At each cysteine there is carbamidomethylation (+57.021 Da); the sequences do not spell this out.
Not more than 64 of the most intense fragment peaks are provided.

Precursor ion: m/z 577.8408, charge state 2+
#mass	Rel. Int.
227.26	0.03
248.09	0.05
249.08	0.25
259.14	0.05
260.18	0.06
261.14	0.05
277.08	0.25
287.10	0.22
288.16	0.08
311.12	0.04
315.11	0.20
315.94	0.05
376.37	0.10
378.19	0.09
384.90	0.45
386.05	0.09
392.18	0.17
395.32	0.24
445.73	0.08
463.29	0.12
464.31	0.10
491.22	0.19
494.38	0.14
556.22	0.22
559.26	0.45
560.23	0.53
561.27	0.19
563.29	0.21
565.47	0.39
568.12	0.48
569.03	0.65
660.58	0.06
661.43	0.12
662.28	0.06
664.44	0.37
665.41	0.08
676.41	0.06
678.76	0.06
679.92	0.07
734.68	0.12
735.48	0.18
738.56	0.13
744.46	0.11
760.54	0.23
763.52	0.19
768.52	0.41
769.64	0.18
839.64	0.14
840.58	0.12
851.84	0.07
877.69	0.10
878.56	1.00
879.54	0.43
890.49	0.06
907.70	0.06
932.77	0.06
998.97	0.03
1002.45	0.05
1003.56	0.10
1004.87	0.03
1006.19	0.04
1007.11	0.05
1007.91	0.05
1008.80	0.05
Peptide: LYDVVAVFPK(+4), very high
Formula: C57H83[2H]4N11O14
Mass error: -1.3 ppm
Organism: Homo sapiens
Explained peaks: 878.56 -> y8+, 569.03 -> precursor-H2O++, 879.54 -> y8+ M+1, 565.47 -> y5+, 664.44 -> y6+, 277.08 -> b2+, 249.08 -> a2+, 395.32 -> y3+, 760.54 -> b7+, 491.22 -> b4+, 763.52 -> y7+, 392.18 -> b3+, 494.38 -> y4+, 661.43 -> b6+, 463.29 -> a4+, 378.19 -> y3-NH3+, 665.41 -> y6+ M+1, 260.18 -> b2-NH3+, 662.28 -> b6+ M+1, 890.49 -> b8-NH3+, 259.14 -> b2-H2O+, 248.09 -> y2+

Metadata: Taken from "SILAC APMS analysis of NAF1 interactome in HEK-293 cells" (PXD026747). Taxonomy: Homo sapiens. The sample: strain: Flp-In T-REx 293; material: cells; time: 3 h induction. Enzyme: trypsin. The mass spectrometer used for acquisition was LTQ Orbitrap Elite. Low-resolution MS/MS; allow 0.5 m/z on fragment masses.